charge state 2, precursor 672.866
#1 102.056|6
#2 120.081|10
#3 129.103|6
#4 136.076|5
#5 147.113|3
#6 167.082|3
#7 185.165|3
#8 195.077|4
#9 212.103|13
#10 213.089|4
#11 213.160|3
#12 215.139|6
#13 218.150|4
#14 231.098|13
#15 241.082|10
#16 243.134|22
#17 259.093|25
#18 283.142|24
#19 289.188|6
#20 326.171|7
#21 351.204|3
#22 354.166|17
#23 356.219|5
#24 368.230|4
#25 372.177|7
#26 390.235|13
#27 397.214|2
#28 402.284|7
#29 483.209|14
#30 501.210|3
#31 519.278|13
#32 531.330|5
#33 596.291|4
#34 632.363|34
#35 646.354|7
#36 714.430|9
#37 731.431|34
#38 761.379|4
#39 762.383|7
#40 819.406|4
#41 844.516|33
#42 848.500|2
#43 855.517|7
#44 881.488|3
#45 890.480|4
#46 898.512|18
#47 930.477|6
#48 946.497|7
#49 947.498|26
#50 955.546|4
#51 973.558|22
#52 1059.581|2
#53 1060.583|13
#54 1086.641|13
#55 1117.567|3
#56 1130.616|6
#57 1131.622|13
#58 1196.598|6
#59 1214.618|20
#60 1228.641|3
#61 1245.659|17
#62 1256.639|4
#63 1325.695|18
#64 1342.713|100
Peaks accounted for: 147.11 is y1 +K, 218.15 is y2 +A, 289.19 is y3 +A, 390.24 is y4 +T, 519.28 is y5 +E, 632.36 is y6 +L, 731.43 is y7 +V, 844.52 is y8 +L, 973.56 is y9 +E, 1086.64 is y10 +L, 259.09 is b2 +EE, 372.18 is b3 +L, 129.10 is y1-H2O, 955.55 is y9-H2O, 241.08 is b2-H2O, 354.17 is b3-H2O, 483.21 is b4-H2O, 596.29 is b5-H2O, 102.06 is a1, 231.10 is a2, 356.22 is internal LEL
What it could be: {"EELELVLETAAK": "99%"}
PTMs: none; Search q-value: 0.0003; Neutral mass: 1343.717 Da

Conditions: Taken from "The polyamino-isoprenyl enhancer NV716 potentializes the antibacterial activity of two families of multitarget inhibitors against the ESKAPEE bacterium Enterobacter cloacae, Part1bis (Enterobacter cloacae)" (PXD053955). Material from Enterobacter cloacae was analysed. Sample conditions: strain: ATCC 23355; material: cell lysate; extract: streptavidin enrichment of click-labelled proteins. Enzyme used for proteolysis: trypsin. Which instrument? Q Exactive Plus. Fragment m/z values are singly charged equivalents where a charge could be assigned, and as recorded otherwise.